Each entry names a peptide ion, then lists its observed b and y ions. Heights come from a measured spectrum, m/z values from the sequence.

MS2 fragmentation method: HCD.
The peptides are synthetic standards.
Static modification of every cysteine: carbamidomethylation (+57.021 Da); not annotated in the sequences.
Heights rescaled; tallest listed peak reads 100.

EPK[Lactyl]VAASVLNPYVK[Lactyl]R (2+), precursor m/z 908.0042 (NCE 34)
175.119	18	y1
227.103	2	b2
375.235	12	y2
427.219	30	b3
474.303	5	y3
481.277	6	y7^2
526.287	4	b4
597.324	3	b5
637.367	4	y4
668.361	2	b6
734.420	51	y5
755.393	1	b7
843.483	1	y14^2
848.462	36	y6
854.462	1	b8
961.547	47	y7
1060.615	23	y8
1147.647	64	y9
1218.684	68	y10
1289.721	100	y11
1388.790	33	y12
1588.906	5	y13

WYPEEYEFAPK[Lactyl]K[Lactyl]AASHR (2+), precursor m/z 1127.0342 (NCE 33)
175.119	18	y1
312.178	5	y2
350.150	5	b2
399.210	8	y3
470.247	6	y4
519.788	6	y8^2
541.284	11	y5
741.400	11	y6
952.463	6	y15^2
1038.569	100	y8
1109.606	42	y9
1256.675	25	y10
1385.717	16	y11
1548.781	8	y12
1903.918	4	y15

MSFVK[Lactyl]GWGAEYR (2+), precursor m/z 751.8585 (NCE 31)
175.119	81	y1
219.080	25	b2
338.182	39	y2
366.148	38	b3
465.217	11	b4
467.225	7	y3
483.231	8	b8^2
518.750	1	b9^2
519.754	6	y8^2
538.262	28	y4
569.288	22	y9^2
583.271	9	b10^2
595.283	48	y5
642.822	29	y10^2
665.333	10	b5
722.354	4	b6
781.363	29	y6
838.384	100	y7
1036.492	3	b9
1038.500	57	y8
1137.569	19	y9
1284.637	22	y10
1328.598	2	b11

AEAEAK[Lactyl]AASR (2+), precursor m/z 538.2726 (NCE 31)
175.119	100	y1
201.087	41	b2
262.151	7	y2
333.188	8	y3
401.167	3	b4
404.225	17	y4
438.233	2	y8^2
502.754	1	y9^2
604.341	11	y5
672.320	1	b6
675.378	25	y6
804.421	9	y7
814.394	1	b8
875.458	25	y8

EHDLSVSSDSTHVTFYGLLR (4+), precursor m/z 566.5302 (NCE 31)
175.119	29	y1
191.572	1	b3^2
201.147	1	y3^2
229.658	2	y4^2
248.114	1	b4^2
267.109	35	b2
288.203	21	y2
311.190	6	y5^2
341.164	3	b6^2
369.210	1	y9^3
382.136	26	b3
384.680	3	b7^2
401.287	10	y3
428.196	1	b8^2
458.309	100	y4
495.220	25	b4
499.256	1	y13^3
529.225	3	b10^2
553.311	17	y9^2
582.252	65	b5
603.835	8	y10^2
621.372	34	y5
647.351	15	y11^2
648.279	8	b12^2
659.306	1	b18^3
666.337	1	y18^3
681.320	16	b6
697.813	7	b13^2
704.865	29	y12^2
748.381	57	y13^2
768.352	7	b7
768.440	26	y6
791.897	59	y14^2
821.871	4	b15^2
841.431	8	y15^2
869.488	64	y7
931.913	1	b17^2
968.556	36	y8
1057.443	1	b10
1105.615	13	y9
1158.491	1	b11
1206.663	1	y10
1293.695	1	y11

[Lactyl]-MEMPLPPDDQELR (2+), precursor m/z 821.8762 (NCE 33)
175.119	14	y1
288.203	8	y2
436.709	3	y7^2
485.235	16	y8^2
545.304	15	y4
660.331	12	y5
775.358	6	y6
872.411	10	y7
969.464	100	y8
1179.600	46	y10

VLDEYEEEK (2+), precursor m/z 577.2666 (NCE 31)
147.113	16	y1
213.160	35	b2
276.155	13	y2
328.187	7	b3
349.156	6	y5^2
405.198	10	y3
457.229	2	b4
534.241	26	y4
697.304	20	y5
749.335	1	b6
826.346	16	y6
941.373	100	y7
1054.458	16	y8

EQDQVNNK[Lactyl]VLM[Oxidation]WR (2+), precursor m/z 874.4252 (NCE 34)
175.119	52	y1
258.108	25	b2
361.198	49	y2
373.135	5	b3
501.194	6	b4
508.234	51	y3
600.262	6	b5
621.318	68	y4
720.386	51	y5
920.502	22	y6
1034.545	27	y7
1148.588	100	y8
1247.656	33	y9
1375.715	8	y10
1490.742	16	y11